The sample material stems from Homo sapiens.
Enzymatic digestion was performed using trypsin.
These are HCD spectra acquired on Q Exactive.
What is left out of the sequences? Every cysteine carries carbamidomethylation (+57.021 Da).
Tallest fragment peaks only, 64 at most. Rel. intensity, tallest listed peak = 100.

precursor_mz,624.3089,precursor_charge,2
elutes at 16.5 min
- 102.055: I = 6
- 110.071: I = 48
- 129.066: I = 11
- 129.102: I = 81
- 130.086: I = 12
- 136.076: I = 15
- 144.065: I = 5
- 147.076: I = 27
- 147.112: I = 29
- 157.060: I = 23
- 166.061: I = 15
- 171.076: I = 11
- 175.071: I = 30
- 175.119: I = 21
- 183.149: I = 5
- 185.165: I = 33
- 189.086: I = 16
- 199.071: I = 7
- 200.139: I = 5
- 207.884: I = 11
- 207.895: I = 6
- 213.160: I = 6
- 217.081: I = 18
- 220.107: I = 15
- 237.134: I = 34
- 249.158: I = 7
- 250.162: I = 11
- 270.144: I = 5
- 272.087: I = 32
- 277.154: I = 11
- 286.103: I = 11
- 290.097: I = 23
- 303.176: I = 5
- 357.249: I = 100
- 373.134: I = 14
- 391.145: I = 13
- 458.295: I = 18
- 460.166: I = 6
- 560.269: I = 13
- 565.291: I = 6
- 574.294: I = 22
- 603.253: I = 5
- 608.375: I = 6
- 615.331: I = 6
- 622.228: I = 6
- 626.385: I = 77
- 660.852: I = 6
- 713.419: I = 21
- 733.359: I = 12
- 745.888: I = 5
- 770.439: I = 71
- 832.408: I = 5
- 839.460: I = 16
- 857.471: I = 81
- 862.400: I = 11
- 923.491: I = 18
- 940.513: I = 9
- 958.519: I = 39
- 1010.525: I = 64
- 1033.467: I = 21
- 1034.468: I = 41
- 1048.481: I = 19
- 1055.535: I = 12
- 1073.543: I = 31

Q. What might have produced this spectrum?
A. SSDTSGSPATPLK, probability 99%

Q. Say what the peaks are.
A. y1 147.11, y3 357.25, y4 458.30, y6 626.39, y7 713.42, y8 770.44, y9 857.47, y10 958.52, y11 1073.54, b2 175.07, b3 290.10, b4 391.15, b7 622.23, y1-H2O 129.10, y1-NH3 130.09, y6-H2O 608.38, y9-H2O 839.46, y10-H2O 940.51, y11-H2O 1055.54, b2-H2O 157.06, b3-H2O 272.09, b4-H2O 373.13, b5-H2O 460.17, a2 147.08, TS-H2O internal 171.08, TS internal 189.09, DT-H2O internal 199.07, DT internal 217.08, PAT internal 270.14

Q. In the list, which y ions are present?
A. y1, y3, y4, y6, y7, y8, y9, y10 and y11.

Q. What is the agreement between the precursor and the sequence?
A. The error is -0.7 ppm, given a calculated m/z of 624.3093.